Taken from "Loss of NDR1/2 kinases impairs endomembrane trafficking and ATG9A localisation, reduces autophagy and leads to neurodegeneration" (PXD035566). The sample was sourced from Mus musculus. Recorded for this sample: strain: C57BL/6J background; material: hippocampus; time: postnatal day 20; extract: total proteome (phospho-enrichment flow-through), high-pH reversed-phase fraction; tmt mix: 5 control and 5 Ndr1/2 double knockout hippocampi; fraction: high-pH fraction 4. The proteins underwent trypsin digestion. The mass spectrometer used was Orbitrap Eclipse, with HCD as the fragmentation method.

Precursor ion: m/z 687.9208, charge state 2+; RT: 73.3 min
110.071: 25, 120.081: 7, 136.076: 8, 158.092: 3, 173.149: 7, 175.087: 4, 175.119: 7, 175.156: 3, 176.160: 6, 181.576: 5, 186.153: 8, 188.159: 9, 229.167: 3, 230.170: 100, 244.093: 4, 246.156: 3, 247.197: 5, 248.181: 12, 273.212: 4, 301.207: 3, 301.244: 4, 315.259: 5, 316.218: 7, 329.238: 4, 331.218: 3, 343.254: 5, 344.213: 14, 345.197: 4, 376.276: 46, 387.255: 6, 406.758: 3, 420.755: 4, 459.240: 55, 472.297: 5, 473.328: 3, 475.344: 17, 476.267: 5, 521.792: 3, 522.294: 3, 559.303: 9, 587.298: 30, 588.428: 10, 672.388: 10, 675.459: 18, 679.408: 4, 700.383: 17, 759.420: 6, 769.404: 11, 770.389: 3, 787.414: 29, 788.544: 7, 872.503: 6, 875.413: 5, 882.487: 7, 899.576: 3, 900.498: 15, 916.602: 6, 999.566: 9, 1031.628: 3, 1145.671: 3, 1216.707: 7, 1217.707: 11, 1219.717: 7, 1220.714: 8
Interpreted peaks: 230.170 (cleaved tag), 459.240 (b2), 376.276 (y1), 587.298 (b3), 787.414 (b5), 675.459 (y4), 700.383 (b4), 475.344 (y2), 900.498 (b6), 344.213 (b1), 769.404 (b5-H2O), 672.388 (a4), 588.428 (y3), 559.303 (a3), 999.566 (b7), 788.544 (y5), 316.218 (a1), 882.487 (b6-H2O), 916.602 (y6), 872.503 (a6), 759.420 (a5), 244.093 (int. DQ), 679.408 (prec-NH3++), 770.389 (b5-NH3), 1031.628 (y7), 899.576 (y6-NH3)
Best candidate: [TMT6plex]-NDQLSLVK[TMT6plex]
Conf.: 99%
PTMs: a TMT 6/10/11-plex tag on the N-terminus and a TMT 6/10/11-plex tag on K8
Theoretical neutral mass: 1373.8284 Da
Error: -1.0 ppm
Explained intensity: 67%
From protein: GRIP and coiled-coil domain-containing protein 2 (Gcc2, Q8CHG3)
Position in protein: 932-939
Organism: Mus musculus
Order not fixed by the main ion series: none